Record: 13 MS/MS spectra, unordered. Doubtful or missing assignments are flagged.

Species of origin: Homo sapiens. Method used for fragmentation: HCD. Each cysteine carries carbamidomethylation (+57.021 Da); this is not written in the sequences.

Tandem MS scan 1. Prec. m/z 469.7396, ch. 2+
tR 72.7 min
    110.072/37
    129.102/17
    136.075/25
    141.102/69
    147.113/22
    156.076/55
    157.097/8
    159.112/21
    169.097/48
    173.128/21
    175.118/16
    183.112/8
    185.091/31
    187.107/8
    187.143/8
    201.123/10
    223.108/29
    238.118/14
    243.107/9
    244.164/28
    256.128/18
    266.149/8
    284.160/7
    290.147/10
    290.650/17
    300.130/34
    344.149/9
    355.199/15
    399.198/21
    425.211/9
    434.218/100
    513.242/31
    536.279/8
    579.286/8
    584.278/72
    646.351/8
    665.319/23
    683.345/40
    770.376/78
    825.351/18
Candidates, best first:
1. APSVANVGSH	confident
Precursor mass error: +3.1 ppm; Matched intensity: 74%; Precursor neutral mass: 937.465 Da; Order taken from the database: none
Matched peaks: {"156.08": "y1", "243.11": "y2", "300.13": "y3", "399.20": "y4", "513.24": "y5", "584.28": "y6", "683.35": "y7", "770.38": "y8", "434.22": "y9(2+)", "169.10": "b2", "256.13": "b3", "355.20": "b4", "425.21": "y9-H2O(2+)", "238.12": "b3-H2O", "141.10": "a2", "129.10": "int. VG-CO", "157.10": "int. VG", "159.11": "int. SV-CO", "185.09": "int. PS", "187.11": "int. SV", "266.15": "int. PSV-H2O", "284.16": "int. PSV", "110.07": "imm. H"}

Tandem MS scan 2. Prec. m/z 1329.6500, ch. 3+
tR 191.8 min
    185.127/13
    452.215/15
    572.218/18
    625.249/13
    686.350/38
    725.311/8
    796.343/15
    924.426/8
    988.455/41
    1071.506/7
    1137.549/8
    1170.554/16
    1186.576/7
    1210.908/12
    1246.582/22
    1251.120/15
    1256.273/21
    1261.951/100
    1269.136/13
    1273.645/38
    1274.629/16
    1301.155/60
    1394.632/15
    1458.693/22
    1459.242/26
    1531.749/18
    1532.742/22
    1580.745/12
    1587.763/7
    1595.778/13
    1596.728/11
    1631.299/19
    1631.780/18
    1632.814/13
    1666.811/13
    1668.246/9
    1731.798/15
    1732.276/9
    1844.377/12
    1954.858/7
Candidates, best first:
1. SDPPQEAAQFTSQVIILNHPGQISAGYSPVIDCHTAH picked at isotope +1	tentative
Precursor neutral mass: 3985.928 Da (M+1 peak)
Matched peaks: {"625.25": "y5", "1137.55": "y21(2+)", "1531.75": "y28(2+)", "1595.78": "y29(2+)", "1631.30": "y30(2+)", "1666.81": "y31(2+)", "1261.95": "y35(3+)", "725.31": "b7", "796.34": "b8"}

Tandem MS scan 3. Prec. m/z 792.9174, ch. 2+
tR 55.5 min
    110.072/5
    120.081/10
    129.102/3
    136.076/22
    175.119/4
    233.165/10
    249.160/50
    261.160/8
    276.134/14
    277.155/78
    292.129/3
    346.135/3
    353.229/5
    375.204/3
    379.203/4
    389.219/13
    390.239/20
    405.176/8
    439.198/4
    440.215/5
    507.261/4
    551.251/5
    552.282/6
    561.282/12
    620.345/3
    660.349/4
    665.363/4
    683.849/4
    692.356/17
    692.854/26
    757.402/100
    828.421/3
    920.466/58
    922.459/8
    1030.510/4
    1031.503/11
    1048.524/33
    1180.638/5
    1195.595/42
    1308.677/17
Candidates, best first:
1. LYLFQYPVRPASM	confident
Precursor mass error: +2.0 ppm; Matched intensity: 85%; Precursor neutral mass: 1583.820 Da; Order taken from the database: L1-Y2, P10-M13
Matched peaks: {"405.18": "y4", "561.28": "y5", "660.35": "y6", "757.40": "y7", "379.20": "y7(2+)", "920.47": "y8", "1048.52": "y9", "1195.60": "y10", "1308.68": "y11", "277.16": "b2", "390.24": "b3", "665.36": "b5", "828.42": "b6", "1030.51": "y9-H2O", "1031.50": "y9-NH3", "249.16": "a2", "233.17": "int. LF-CO", "261.16": "int. LF", "276.13": "int. FQ", "292.13": "int. QY", "353.23": "int. PVR", "389.22": "int. LFQ", "439.20": "int. FQY", "552.28": "int. YLFQ", "120.08": "imm. F", "136.08": "imm. Y"}

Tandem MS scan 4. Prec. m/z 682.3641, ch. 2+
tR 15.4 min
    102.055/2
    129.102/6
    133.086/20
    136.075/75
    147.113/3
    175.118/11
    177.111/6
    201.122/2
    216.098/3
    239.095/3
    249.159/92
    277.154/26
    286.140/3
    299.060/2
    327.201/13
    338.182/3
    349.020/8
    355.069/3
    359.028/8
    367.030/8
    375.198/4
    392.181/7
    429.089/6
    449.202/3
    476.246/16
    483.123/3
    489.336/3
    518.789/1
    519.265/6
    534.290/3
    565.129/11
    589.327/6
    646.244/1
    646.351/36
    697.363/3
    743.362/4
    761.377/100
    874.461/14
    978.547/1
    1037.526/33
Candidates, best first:
1. [Acetyl]-KRYLDGLTAER	fairly confident
Precursor mass error: -8.7 ppm; Matched intensity: 78%; Precursor neutral mass: 1362.714 Da; Order taken from the database: K1-R2, A9-E10
Matched peaks: {"175.12": "y1", "375.20": "y3", "476.25": "y4", "589.33": "y5", "646.35": "y6", "761.38": "y7", "874.46": "y8", "1037.53": "y9", "519.27": "y9(2+)", "743.36": "y7-H2O", "249.16": "int. YL-CO", "277.15": "int. YL", "286.14": "int. LDG", "392.18": "int. YLD", "449.20": "int. YLDG", "102.06": "imm. E", "136.08": "imm. Y"}

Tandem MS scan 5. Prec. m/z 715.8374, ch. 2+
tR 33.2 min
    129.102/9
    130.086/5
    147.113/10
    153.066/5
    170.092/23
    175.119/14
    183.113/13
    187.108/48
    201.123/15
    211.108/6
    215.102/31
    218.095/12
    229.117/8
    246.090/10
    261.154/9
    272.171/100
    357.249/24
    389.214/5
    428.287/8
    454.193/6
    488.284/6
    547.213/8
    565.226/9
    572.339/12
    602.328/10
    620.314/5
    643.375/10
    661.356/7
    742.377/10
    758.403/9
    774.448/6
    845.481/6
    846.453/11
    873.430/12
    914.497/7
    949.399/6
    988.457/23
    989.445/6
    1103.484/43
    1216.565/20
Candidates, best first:
1. DVLDDDDAGSAPLK	confident
Precursor mass error: +2.1 ppm; Matched intensity: 49%; Precursor neutral mass: 1429.660 Da; Order taken from the database: D1-V2, G9-S10, P12-L13
Matched peaks: {"147.11": "y1", "357.25": "y3", "428.29": "y4", "572.34": "y6", "643.38": "y7", "758.40": "y8", "873.43": "y9", "988.46": "y10", "1103.48": "y11", "1216.57": "y12", "215.10": "b2", "129.10": "y1-H2O", "130.09": "y1-NH3", "187.11": "a2", "201.12": "int. LD-CO", "229.12": "int. LD"}

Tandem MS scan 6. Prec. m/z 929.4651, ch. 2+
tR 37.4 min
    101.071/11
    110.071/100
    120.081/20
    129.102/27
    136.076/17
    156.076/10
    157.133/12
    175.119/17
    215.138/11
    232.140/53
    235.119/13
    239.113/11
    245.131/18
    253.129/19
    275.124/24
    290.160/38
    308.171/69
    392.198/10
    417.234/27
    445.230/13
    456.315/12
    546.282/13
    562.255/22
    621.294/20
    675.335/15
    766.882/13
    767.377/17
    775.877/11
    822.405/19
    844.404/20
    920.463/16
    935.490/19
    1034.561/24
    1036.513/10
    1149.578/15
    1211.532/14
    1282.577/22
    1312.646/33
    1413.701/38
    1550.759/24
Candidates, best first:
1. GLHHTYDVLFLGTGDGR	confident
Precursor mass error: -0.7 ppm; Matched intensity: 78%; Precursor neutral mass: 1856.916 Da; Order taken from the database: G1-L2, G12-D15
Matched peaks: {"175.12": "y1", "232.14": "y2", "562.26": "y6", "675.34": "y7", "822.41": "y8", "935.49": "y9", "1034.56": "y10", "1149.58": "y11", "1312.65": "y12", "1413.70": "y13", "1550.76": "y14", "775.88": "y14(2+)", "844.40": "y15(2+)", "308.17": "b3", "445.23": "b4", "546.28": "b5", "1036.51": "b9", "766.88": "y14-H2O(2+)", "767.38": "y14-NH3(2+)", "290.16": "b3-H2O", "417.23": "a4", "920.46": "parent-H2O(2+)", "239.11": "int. HT", "275.12": "int. HH", "110.07": "imm. H", "120.08": "imm. F", "136.08": "imm. Y"}

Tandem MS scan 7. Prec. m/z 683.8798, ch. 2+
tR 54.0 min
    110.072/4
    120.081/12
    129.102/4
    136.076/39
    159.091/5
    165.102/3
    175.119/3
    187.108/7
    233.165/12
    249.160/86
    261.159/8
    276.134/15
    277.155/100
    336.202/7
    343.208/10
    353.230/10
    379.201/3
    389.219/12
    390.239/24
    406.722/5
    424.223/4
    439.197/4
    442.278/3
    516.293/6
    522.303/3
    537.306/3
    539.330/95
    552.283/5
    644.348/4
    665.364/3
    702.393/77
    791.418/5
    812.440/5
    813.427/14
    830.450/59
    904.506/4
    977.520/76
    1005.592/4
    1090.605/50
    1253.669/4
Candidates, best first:
1. LYLFQYPVRPA	confident
Precursor mass error: +0.4 ppm; Matched intensity: 93%; Precursor neutral mass: 1365.745 Da; Order taken from the database: P10-A11
Matched peaks: {"187.11": "y2", "343.21": "y3", "442.28": "y4", "539.33": "y5", "702.39": "y6", "830.45": "y7", "977.52": "y8", "1090.61": "y9", "1253.67": "y10", "277.16": "b2", "390.24": "b3", "537.31": "b4", "665.36": "b5", "522.30": "y5-NH3", "813.43": "y7-NH3", "249.16": "a2", "233.17": "int. LF-CO", "261.16": "int. LF", "276.13": "int. FQ", "353.23": "int. PVR", "389.22": "int. LFQ", "424.22": "int. YLF", "439.20": "int. FQY", "516.29": "int. YPVR", "552.28": "int. YLFQ", "120.08": "imm. F", "136.08": "imm. Y"}

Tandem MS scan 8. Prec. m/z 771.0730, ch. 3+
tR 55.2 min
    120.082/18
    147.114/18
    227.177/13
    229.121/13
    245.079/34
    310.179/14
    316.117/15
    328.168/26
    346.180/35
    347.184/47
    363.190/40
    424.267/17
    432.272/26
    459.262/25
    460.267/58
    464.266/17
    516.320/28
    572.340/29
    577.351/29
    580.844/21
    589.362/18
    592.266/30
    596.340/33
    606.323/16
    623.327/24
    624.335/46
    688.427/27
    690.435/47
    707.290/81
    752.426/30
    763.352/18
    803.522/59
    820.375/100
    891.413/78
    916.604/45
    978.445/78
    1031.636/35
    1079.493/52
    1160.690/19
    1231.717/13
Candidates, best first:
1. [Gln->pyro-Glu]-QKPKILLLDEATSALDNDSEK	fairly confident
Precursor mass error: +0.7 ppm; Matched intensity: 36%; Precursor neutral mass: 2310.197 Da; Order taken from the database: Q1-A11, N17-D18, S19-E20
Matched peaks: {"147.11": "y1", "363.19": "y3", "592.27": "y5", "707.29": "y6", "820.38": "y7", "891.41": "y8", "978.45": "y9", "1079.49": "y10", "316.12": "int. DEA"}

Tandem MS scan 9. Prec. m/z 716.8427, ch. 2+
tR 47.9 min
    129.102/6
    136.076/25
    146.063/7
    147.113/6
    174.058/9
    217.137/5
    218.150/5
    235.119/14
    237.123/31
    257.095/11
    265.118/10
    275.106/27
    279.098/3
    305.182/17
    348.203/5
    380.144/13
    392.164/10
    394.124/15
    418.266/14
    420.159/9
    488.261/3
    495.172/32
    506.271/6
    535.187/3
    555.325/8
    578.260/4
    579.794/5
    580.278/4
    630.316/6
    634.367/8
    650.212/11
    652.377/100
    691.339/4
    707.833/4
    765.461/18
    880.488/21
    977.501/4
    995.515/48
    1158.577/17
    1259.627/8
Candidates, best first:
1. [Acetyl]-MTYDDIPHLSAK	confident
Precursor mass error: +0.3 ppm; Matched intensity: 95%; Precursor neutral mass: 1431.671 Da; Order taken from the database: none
Matched peaks: {"147.11": "y1", "218.15": "y2", "305.18": "y3", "418.27": "y4", "555.33": "y5", "652.38": "y6", "765.46": "y7", "880.49": "y8", "995.52": "y9", "1158.58": "y10", "579.79": "y10(2+)", "1259.63": "y11", "630.32": "y11(2+)", "174.06": "b1", "275.11": "b2", "129.10": "y1-H2O", "634.37": "y6-H2O", "977.50": "y9-H2O", "257.10": "b2-H2O", "420.16": "b3-H2O", "535.19": "b4-H2O", "650.21": "b5-H2O", "146.06": "a1", "707.83": "parent-H2O(2+)", "235.12": "int. PH", "237.12": "int. TY-CO", "265.12": "int. TY", "279.10": "int. YD", "348.20": "int. IPH", "380.14": "int. TYD", "394.12": "int. YDD", "495.17": "int. TYDD", "506.27": "int. PHLSA", "136.08": "imm. Y"}

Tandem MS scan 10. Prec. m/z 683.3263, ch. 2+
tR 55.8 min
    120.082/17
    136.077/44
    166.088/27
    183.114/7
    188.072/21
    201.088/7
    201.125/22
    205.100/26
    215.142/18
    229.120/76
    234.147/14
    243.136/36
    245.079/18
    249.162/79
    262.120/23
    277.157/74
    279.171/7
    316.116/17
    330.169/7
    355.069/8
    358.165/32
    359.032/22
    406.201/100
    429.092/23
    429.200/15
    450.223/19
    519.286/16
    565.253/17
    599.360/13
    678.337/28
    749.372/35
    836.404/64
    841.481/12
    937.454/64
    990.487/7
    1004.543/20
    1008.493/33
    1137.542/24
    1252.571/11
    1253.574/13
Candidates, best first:
1. LDEATSALDSESK	confident
Precursor mass error: +5.4 ppm; Matched intensity: 47%; Precursor neutral mass: 1364.638 Da; Order taken from the database: S10-E11, S12-K13
Matched peaks: {"234.15": "y2", "450.22": "y4", "565.25": "y5", "678.34": "y6", "749.37": "y7", "836.40": "y8", "937.45": "y9", "1008.49": "y10", "1137.54": "y11", "1252.57": "y12", "229.12": "b2", "358.17": "b3", "429.20": "b4", "990.49": "y10-H2O", "201.13": "a2", "330.17": "a3", "201.09": "int. EA", "245.08": "int. DE", "316.12": "int. DEA", "1253.57": "y12 iso1"}

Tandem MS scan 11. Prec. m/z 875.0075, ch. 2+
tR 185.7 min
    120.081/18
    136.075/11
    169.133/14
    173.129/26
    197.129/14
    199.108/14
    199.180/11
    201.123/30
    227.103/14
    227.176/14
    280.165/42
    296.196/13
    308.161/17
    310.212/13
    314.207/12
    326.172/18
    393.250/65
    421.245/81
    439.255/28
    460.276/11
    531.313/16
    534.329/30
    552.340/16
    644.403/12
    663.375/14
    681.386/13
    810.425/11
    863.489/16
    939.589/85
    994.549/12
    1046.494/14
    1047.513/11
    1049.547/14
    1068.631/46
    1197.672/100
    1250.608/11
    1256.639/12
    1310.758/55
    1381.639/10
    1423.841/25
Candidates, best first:
1. EPVLLEEPVVLALAEK	confident
Precursor mass error: +1.9 ppm; Matched intensity: 69%; Precursor neutral mass: 1748.000 Da; Order taken from the database: E1-P2, P8-V10, L13-K16
Matched peaks: {"460.28": "y4", "531.31": "y5", "644.40": "y6", "939.59": "y9", "1068.63": "y10", "1197.67": "y11", "1310.76": "y12", "1423.84": "y13", "227.10": "b2", "326.17": "b3", "439.26": "b4", "552.34": "b5", "681.39": "b6", "810.43": "b7", "308.16": "b3-H2O", "421.25": "b4-H2O", "534.33": "b5-H2O", "663.38": "b6-H2O", "199.11": "a2", "169.13": "int. PV-CO", "197.13": "int. PV", "199.18": "int. LL-CO", "227.18": "int. LL", "296.20": "int. PVV", "310.21": "int. PVL"}

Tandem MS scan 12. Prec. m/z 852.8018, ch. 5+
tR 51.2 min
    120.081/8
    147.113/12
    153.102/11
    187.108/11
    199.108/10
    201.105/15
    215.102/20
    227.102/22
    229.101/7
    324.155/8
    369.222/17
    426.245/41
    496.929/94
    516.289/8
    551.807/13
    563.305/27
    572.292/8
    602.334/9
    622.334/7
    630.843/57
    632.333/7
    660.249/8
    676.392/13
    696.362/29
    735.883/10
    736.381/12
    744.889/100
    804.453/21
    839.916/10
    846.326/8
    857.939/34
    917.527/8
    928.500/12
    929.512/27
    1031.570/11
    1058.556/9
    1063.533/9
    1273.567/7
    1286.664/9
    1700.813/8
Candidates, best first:
1. [Gln->pyro-Glu]-QKTEFKVDSDDQWGEYSCVFLPEPMGTANIQLHGPPR	fairly confident
Precursor mass error: -0.0 ppm; Matched intensity: 81%; Precursor neutral mass: 4258.973 Da; Order taken from the database: Q1-L21, P22-E23, P35-R37
Matched peaks: {"369.22": "y3", "426.25": "y4", "563.31": "y5", "676.39": "y6", "804.45": "y7", "917.53": "y8", "1031.57": "y9", "516.29": "y9(2+)", "551.81": "y10(2+)", "602.33": "y11(2+)", "630.84": "y12(2+)", "696.36": "y13(2+)", "744.89": "y14(2+)", "496.93": "y14(3+)", "857.94": "y16(2+)", "572.29": "y16(3+)", "1273.57": "b21(2+)", "622.33": "y12-NH3(2+)", "735.88": "y14-H2O(2+)", "736.38": "y14-NH3(2+)", "324.16": "b3-NH3", "227.10": "b4-NH3(2+)", "187.11": "int. VD-CO", "201.11": "int. PM-CO", "215.10": "int. VD", "229.10": "int. PM", "120.08": "imm. F"}

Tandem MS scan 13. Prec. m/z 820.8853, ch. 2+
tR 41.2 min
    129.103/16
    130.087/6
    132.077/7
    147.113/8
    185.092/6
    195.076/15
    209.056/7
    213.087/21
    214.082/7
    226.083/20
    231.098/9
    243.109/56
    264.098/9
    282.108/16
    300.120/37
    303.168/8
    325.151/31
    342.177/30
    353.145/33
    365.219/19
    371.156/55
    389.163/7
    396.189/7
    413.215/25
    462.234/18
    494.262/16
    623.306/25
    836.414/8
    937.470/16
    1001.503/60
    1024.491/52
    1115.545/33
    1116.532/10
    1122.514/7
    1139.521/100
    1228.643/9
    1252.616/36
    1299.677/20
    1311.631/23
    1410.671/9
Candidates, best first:
1. ETSALDSTNVEEAFK	confident
Precursor mass error: -1.0 ppm; Matched intensity: 49%; Precursor neutral mass: 1639.756 Da; Order taken from the database: E1-T2, S3-A4, N9-V10, A13-F14
Matched peaks: {"147.11": "y1", "365.22": "y3", "494.26": "y4", "623.31": "y5", "836.41": "y7", "937.47": "y8", "1024.49": "y9", "1139.52": "y10", "1252.62": "y11", "1410.67": "y13", "231.10": "b2", "389.16": "b4", "129.10": "y1-H2O", "130.09": "y1-NH3", "213.09": "b2-H2O", "300.12": "b3-H2O", "371.16": "b4-H2O"}